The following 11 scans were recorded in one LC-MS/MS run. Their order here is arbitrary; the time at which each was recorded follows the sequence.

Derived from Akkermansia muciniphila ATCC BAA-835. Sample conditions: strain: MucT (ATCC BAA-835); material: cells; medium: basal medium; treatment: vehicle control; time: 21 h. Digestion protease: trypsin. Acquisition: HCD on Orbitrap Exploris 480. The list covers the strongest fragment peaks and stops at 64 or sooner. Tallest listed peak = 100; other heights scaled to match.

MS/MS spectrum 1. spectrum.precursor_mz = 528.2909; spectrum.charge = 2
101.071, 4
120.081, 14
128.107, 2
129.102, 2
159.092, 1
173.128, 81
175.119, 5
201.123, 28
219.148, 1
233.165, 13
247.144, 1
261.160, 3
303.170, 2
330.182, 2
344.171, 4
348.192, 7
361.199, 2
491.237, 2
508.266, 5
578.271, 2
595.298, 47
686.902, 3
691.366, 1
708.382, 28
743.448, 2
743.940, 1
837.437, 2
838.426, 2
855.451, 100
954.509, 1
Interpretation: TVFISFWR
Confidence: 0.90
Peak identities:
120.081,immonium F
159.092,immonium W
173.128,a2
175.119,y1
201.123,b2
219.148,int VF-CO
233.165,int FI-CO
247.144,int VF
261.160,int FI
330.182,b3-H2O
344.171,y2-NH3
348.192,b3
361.199,y2
491.237,y3-NH3
508.266,y3
578.271,y4-NH3
595.298,y4
708.382,y5
837.437,y6-H2O
838.426,y6-NH3
855.451,y6
tR = 40.6 min

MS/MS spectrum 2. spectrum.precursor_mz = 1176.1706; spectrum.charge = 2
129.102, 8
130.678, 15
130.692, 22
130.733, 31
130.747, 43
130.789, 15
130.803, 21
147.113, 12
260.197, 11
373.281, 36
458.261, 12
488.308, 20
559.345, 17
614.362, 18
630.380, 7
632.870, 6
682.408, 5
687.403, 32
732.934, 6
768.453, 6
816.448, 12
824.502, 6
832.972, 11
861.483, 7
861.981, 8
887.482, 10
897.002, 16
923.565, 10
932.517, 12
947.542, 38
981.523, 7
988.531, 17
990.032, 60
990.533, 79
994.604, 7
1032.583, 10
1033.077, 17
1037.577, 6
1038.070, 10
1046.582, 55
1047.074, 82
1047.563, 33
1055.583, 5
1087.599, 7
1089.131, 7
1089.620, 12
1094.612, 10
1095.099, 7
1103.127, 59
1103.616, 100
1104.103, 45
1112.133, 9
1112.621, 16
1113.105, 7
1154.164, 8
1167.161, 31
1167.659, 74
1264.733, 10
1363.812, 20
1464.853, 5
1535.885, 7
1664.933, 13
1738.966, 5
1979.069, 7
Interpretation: KLTDRPIVAGNVVTAEGAADLIK
Confidence: 0.99
Peak identities:
129.102,y1-H2O
147.113,y1
260.197,y2
373.281,y3
458.261,b4
488.308,y4
559.345,y5
614.362,b5
630.380,y6
632.870,b12++
682.408,b13++
687.403,y7
732.934,b14++
768.453,b15++
816.448,y8
824.502,b7
832.972,b16++
861.483,b17++
861.981,b17++ M+1
887.482,y9
897.002,b18++
923.565,b8
932.517,b19++
947.542,y19++
981.523,b20-NH3++
988.531,y10
990.032,b20++
990.533,b20++ M+1
994.604,b9
1037.577,b21-H2O++
1038.070,b21-NH3++
1046.582,b21++
1047.074,y21-NH3++
1055.583,y21++
1087.599,y11
1094.612,b22-NH3++
1103.127,b22++
1103.616,y22-NH3++
1112.133,y22++
1167.161,parent-H2O++
1167.659,parent-NH3++
1264.733,b12
1363.812,b13
1464.853,b14
1535.885,b15
1664.933,b16
1979.069,b20
tR = 29.2 min

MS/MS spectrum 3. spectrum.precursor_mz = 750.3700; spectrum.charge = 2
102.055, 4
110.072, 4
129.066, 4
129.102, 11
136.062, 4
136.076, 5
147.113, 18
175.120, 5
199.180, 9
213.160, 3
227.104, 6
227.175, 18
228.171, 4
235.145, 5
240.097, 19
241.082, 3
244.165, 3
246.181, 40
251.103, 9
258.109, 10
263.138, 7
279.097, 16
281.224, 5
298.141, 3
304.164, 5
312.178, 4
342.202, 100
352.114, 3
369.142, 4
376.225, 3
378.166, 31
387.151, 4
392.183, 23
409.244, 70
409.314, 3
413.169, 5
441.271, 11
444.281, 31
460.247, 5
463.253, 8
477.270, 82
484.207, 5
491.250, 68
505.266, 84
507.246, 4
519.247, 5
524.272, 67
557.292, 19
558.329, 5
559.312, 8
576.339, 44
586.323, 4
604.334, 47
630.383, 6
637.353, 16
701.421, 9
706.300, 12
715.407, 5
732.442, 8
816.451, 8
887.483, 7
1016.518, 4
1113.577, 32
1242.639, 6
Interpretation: EQEPEADASVPSIK
Confidence: 0.90
Peak identities:
102.055,a1
129.102,y1-H2O
147.113,y1
240.097,b2-H2O
241.082,b2-NH3
258.109,b2
298.141,int PEA
369.142,b3-H2O
387.151,b3
413.169,int PEAD
444.281,y4
484.207,b4
557.292,y11++
630.383,y6
701.421,y7
816.451,y8
887.483,y9
1016.518,y10
1113.577,y11
1242.639,y12
tR = 19.8 min

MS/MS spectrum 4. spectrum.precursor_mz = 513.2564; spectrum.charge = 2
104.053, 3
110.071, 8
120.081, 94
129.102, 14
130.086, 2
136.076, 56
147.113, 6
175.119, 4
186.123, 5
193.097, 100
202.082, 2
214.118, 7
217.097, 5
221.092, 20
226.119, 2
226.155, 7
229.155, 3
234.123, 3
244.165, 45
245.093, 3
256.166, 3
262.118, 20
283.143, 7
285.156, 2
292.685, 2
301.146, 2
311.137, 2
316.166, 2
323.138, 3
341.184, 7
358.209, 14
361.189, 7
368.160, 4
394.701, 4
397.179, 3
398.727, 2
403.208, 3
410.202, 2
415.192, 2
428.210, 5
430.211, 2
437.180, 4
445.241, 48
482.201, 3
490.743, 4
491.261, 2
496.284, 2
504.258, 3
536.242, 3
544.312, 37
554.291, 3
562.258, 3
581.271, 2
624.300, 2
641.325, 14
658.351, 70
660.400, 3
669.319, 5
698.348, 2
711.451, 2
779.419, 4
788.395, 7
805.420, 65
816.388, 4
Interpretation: GYFNVSNPK
Confidence: 0.99
Peak identities:
120.081,immonium F
129.102,y1-H2O
130.086,y1-NH3
136.076,immonium Y
147.113,y1
193.097,a2
202.082,int SN
214.118,y4-H2O++
221.092,b2
226.155,y2-H2O
234.123,int FN-CO
244.165,y2
262.118,int FN
283.143,int YF-CO
311.137,int YF
341.184,y3-NH3
358.209,y3
361.189,int FNV
368.160,b3
394.701,y7-NH3++
415.192,int NVSN
428.210,y4-NH3
445.241,y4
482.201,b4
544.312,y5
581.271,b5
641.325,y6-NH3
658.351,y6
788.395,y7-NH3
805.420,y7
tR = 20.5 min

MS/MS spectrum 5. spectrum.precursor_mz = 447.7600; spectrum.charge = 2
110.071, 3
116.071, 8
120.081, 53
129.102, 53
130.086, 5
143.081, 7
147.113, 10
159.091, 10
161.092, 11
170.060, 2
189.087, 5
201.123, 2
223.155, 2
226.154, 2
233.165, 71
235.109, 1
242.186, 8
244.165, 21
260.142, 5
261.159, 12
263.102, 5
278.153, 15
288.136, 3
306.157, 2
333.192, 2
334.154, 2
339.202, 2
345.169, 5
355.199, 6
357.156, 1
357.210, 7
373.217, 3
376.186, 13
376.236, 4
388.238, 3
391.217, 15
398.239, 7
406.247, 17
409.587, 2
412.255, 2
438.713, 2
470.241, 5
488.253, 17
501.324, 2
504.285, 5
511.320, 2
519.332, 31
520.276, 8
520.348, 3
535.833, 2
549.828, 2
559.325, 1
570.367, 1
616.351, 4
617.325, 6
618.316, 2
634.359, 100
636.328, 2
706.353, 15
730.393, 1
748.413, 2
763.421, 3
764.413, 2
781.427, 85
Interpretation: LFDLKMK
Confidence: 0.99
Peak identities:
120.081,immonium F
129.102,y1-H2O
130.086,y1-NH3
147.113,y1
233.165,a2
235.109,int FD-CO
242.186,int LK
260.142,y2-H2O
261.159,b2
263.102,int FD
278.153,y2
357.210,int DLK
376.186,b3
388.238,y3-H2O
391.217,y6++
406.247,y3
488.253,int DLKM
501.324,y4-H2O
519.332,y4
616.351,y5-H2O
634.359,y5
730.393,b6-H2O
763.421,y6-H2O
781.427,y6
tR = 25.0 min

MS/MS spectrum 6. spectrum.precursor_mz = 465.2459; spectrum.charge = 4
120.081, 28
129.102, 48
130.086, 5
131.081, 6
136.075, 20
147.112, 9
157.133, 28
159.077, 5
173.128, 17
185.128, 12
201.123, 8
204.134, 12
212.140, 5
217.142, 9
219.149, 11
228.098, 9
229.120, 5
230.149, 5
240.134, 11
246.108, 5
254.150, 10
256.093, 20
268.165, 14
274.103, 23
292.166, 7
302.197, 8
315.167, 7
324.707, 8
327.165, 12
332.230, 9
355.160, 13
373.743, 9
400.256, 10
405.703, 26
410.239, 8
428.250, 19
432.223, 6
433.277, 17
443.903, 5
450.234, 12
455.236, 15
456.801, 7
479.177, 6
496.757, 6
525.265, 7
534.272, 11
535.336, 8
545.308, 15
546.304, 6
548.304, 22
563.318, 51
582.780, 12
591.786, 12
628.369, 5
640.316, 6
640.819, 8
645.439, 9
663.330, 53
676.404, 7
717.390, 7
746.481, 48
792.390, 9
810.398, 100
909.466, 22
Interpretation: YKGTLLDGTVFDDTKGK
Confidence: 0.99
Peak identities:
120.081,immonium F
129.102,y1-H2O
130.086,y1-NH3
131.081,int GT-CO
136.075,immonium Y
147.112,y1
159.077,int GT
173.128,int TV-CO
201.123,int TV
204.134,y2
212.140,int TK-H2O
217.142,y4++
229.120,int LD
230.149,int TK
256.093,int DGT-H2O
274.103,int DGT
292.166,b2
332.230,y3
400.256,int KGTL
405.703,y7++
432.223,b4-H2O
433.277,y4
450.234,b4
455.236,y8++
479.177,int FDDT
496.757,y9-H2O++
525.265,y10-H2O++
534.272,y10++
545.308,b5-H2O
548.304,y5
563.318,b5
582.780,y11-H2O++
591.786,y11++
663.330,y6
676.404,b6
792.390,y7-H2O
810.398,y7
909.466,y8
tR = 26.6 min

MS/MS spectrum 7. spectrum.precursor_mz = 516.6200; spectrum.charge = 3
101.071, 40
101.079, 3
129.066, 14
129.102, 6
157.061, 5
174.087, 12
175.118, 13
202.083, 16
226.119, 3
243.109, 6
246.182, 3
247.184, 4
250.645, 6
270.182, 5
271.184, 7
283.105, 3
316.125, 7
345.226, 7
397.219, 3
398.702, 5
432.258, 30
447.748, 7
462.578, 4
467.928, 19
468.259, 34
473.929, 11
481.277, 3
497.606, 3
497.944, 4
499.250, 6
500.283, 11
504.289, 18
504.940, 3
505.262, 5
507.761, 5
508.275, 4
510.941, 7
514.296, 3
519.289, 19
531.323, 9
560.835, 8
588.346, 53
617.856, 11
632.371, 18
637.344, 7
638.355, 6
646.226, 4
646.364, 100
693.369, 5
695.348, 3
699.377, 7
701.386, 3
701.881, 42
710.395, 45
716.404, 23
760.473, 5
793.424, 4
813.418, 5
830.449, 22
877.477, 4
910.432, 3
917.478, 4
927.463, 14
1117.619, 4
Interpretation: GAQGNIITRHPVER
Confidence: 0.99
Peak identities:
101.071,a2
129.066,b2
175.118,y1
250.645,y4++
397.219,y6++
447.748,y7++
473.929,y12+++
500.283,y4
504.289,y8++
510.941,parent-NH3+++
560.835,y9++
617.856,y10++
637.344,y5
646.364,y11++
701.386,y12-H2O++
701.881,y12-NH3++
710.395,y12++
tR = 10.7 min

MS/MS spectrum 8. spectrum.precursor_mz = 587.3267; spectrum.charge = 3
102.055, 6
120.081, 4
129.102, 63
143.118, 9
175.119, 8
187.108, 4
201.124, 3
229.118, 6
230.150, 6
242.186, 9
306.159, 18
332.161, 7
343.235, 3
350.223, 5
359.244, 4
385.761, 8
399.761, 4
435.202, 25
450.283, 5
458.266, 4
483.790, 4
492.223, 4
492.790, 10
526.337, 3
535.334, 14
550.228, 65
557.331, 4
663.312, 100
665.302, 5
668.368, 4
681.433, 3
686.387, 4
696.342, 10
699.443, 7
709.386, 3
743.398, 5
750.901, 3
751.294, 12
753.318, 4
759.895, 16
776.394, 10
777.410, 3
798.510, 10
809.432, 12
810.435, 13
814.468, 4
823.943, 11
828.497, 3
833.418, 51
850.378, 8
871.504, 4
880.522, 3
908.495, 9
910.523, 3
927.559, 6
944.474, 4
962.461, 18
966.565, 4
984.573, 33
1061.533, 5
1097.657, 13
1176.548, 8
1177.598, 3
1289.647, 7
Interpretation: LKTKLDVEGILDEMR
Confidence: 0.99
Peak identities:
102.055,immonium E
175.119,y1
201.124,int LD-CO
229.118,int LD
230.150,int KT
242.186,b2
306.159,y2
332.161,y5++
343.235,b3
350.223,b6++
399.761,b7++
435.202,y3
483.790,b9-H2O++
492.790,b9++
550.228,y4
663.312,y5
681.433,b6-H2O
699.443,b6
759.895,y13++
776.394,y6
798.510,b7
823.943,y14++
833.418,y7
910.523,b8-NH3
927.559,b8
962.461,y8
966.565,b9-H2O
984.573,b9
1061.533,y9
1097.657,b10
1176.548,y10
1289.647,y11
Another precursor seems to contribute: RFSFSALVVSGDMEGR (3+, m/z 586.63): y4 492.223, b6 696.342, b7 809.432, y8 850.378, b8 908.495
tR = 34.2 min

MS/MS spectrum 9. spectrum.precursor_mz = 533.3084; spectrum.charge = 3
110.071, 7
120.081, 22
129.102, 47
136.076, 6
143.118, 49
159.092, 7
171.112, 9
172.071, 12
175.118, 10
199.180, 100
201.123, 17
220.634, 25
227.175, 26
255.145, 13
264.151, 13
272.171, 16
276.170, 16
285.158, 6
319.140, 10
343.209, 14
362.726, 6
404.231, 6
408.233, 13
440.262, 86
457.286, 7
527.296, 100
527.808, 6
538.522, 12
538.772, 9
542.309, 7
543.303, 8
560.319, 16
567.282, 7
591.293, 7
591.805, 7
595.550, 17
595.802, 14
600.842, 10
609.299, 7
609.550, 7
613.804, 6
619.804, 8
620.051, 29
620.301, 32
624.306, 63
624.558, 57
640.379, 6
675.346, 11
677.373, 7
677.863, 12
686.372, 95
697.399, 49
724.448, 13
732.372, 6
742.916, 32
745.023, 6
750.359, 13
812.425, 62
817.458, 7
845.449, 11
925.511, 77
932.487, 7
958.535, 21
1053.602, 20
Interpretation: LLGNFKLDGISPAPR
Confidence: 0.99
Peak identities:
120.081,immonium F
143.118,int LG-CO
171.112,int LG
172.071,int GN
175.118,y1
199.180,a2
201.123,int IS
220.634,y4++
227.175,b2
255.145,y2-NH3
264.151,y5++
272.171,y2
276.170,int FK
285.158,int LGN
319.140,int GNF
343.209,y3
440.262,y4
527.296,y5
600.842,y11++
640.379,y6
677.373,y13-H2O++
677.863,y13-NH3++
686.372,y13++
697.399,y7
742.916,y14++
812.425,y8
925.511,y9
958.535,b9
1053.602,y10
tR = 30.6 min

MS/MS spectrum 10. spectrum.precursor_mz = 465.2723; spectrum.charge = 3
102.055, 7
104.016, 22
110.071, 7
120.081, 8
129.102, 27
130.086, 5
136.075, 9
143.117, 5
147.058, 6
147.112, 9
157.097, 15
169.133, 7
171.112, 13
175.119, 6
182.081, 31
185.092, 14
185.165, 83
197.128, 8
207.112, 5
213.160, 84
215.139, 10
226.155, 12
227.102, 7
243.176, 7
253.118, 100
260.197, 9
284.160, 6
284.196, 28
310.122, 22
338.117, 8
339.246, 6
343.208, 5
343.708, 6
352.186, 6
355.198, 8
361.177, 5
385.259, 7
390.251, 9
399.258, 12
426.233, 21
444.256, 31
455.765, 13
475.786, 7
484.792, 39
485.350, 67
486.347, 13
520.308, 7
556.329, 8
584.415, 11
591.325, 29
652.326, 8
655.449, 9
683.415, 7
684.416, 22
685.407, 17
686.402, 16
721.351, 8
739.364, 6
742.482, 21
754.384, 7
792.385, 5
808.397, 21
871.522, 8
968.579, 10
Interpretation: SPVAAPESAVPKLK
Confidence: 0.99
Peak identities:
102.055,immonium E
129.102,y1-H2O
130.086,y1-NH3
147.112,y1
157.097,a2
185.092,b2
243.176,y4++
260.197,y2
284.160,b3
284.196,y5-NH3++
355.198,b4
426.233,b5
475.786,y9-H2O++
484.792,y9++
520.308,y10++
584.415,y5
652.326,b7
655.449,y6
721.351,b8-H2O
739.364,b8
742.482,y7
792.385,b9-H2O
871.522,y8
968.579,y9
tR = 19.0 min

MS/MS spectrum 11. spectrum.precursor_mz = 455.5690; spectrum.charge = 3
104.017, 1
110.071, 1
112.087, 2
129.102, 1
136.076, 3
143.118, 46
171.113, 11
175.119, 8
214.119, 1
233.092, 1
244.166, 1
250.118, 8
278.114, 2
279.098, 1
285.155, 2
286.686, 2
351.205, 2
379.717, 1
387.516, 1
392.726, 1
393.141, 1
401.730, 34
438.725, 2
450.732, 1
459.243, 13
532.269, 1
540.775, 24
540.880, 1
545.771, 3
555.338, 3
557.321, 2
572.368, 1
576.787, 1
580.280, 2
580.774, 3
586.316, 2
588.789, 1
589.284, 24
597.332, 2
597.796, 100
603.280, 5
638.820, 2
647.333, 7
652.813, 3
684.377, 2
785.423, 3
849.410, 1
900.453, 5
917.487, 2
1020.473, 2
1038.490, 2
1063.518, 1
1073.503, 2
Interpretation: AVNYDTEQLRR
Confidence: 0.99
Peak identities:
112.087,immonium R-NH3
136.076,immonium Y
143.118,a2
171.113,b2
175.119,y1
214.119,int VN
250.118,int NY-CO
278.114,int NY
279.098,int YD
285.155,b3
286.686,y4++
351.205,y5++
392.726,y6-H2O++
393.141,int NYD
401.730,y6++
450.732,y7-NH3++
459.243,y7++
540.775,y8++
555.338,y4-NH3
572.368,y4
588.789,y9-H2O++
589.284,y9-NH3++
597.796,y9++
638.820,y10-NH3++
647.333,y10++
684.377,y5-NH3
785.423,y6-NH3
900.453,y7-NH3
917.487,y7
1063.518,y8-NH3
tR = 13.8 min